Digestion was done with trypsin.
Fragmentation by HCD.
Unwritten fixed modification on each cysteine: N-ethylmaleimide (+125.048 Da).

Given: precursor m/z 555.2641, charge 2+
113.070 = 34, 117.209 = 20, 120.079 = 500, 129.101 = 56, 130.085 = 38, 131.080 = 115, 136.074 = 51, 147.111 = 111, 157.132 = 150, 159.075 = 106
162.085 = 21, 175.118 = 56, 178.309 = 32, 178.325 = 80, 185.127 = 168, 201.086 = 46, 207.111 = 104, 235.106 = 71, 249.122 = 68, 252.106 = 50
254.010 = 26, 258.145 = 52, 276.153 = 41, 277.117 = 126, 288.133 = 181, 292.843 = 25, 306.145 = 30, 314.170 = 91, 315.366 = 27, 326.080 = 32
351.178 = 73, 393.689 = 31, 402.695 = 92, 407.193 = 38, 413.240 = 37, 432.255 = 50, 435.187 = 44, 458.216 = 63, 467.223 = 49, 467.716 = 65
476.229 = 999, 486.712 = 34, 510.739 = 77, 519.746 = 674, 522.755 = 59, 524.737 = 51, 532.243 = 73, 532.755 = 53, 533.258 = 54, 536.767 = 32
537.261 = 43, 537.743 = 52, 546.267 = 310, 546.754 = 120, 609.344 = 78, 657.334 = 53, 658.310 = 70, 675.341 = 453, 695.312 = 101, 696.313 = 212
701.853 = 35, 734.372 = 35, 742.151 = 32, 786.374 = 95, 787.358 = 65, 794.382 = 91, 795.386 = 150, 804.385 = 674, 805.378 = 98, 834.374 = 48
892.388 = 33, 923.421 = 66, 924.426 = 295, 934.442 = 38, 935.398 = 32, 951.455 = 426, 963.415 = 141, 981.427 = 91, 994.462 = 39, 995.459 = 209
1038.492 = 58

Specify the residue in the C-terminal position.
K, lysine.

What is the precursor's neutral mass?
The neutral mass is 1108.514 Da, from (m/z − 1.00728) × 2.

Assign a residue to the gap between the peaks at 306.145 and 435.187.
The spacing of 129.042 matches glutamate (E), whose residue mass is 129.043.

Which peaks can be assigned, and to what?
147.111 y1+ +K; 276.153 y2+ +E; 432.255 y3+ +R; 675.341 y5+ +EN; 804.385 y6+ +E; 402.695 y6++; 951.455 y7+ +F; 476.229 y7++; 1038.492 y8+ +S; 519.746 y8++; 159.075 b2+ +AS; 306.145 b3+ +F; 435.187 b4+ +E; 834.374 b7+ +ENR; 963.415 b8+ +E; 129.101 y1-H2O+; 130.085 y1-NH3+; 258.145 y2-H2O+; 657.334 y5-H2O+; 658.310 y5-NH3+; 786.374 y6-H2O+; 787.358 y6-NH3+; 393.689 y6-H2O++; 467.223 y7-H2O++; 467.716 y7-NH3++; 510.739 y8-H2O++; 288.133 b3-H2O+; 131.080 a2+; 407.193 a4+; 546.754 parent-NH3++; 207.111 int(SF-CO); 235.106 int(SF); 249.122 int(FE-CO); 277.117 int(FE); 120.079 F immonium

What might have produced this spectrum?
ASFEENREK (very strong)